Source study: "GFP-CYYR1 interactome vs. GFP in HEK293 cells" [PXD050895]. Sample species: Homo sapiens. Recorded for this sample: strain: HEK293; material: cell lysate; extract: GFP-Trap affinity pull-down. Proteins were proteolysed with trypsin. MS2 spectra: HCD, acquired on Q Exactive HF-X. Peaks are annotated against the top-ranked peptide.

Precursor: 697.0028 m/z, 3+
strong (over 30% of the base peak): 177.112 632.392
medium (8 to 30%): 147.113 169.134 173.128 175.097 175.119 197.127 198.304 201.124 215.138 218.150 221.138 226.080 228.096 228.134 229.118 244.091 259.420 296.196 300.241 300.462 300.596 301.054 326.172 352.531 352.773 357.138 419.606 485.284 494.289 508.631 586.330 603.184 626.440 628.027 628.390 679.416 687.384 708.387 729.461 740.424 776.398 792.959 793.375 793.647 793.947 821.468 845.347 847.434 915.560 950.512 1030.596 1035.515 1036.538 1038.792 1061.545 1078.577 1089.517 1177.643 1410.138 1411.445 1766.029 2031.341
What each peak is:
  147.11 y(1) +K
  218.15 y(2) +A
  494.29 y(4) +YL
  708.39 y(6) +DV
  821.47 y(7) +I
  950.51 y(8) +E
  1078.58 y(9) +Q
  1177.64 y(10) +V
  687.38 y(12)++ +PV
  228.10 b(2) +[+42.0106]-AN
  357.14 b(3) +E
  201.12 y(2)-NH3
  1061.55 y(9)-NH3
  296.20 PVV internal
Likeliest peptide: [+42.0106]-ANEEDDPVVQEIDVYLAK
Est. probability: 99%
PTMs: acetylation on the N-terminus
Chemical formula: C91H141N21O35
Share of listed intensity explained: 26%
Backbone bonds with an ion: 11 of 17
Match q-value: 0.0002
Source protein: DNA-directed RNA polymerase III subunit RPC5 (POLR3E, Q9NVU0)
Residues: 2-19
Organism: Homo sapiens
Residues the ladder does not order: A1-N2, E4-D6, P7-V8, D13-V14, Y15-L16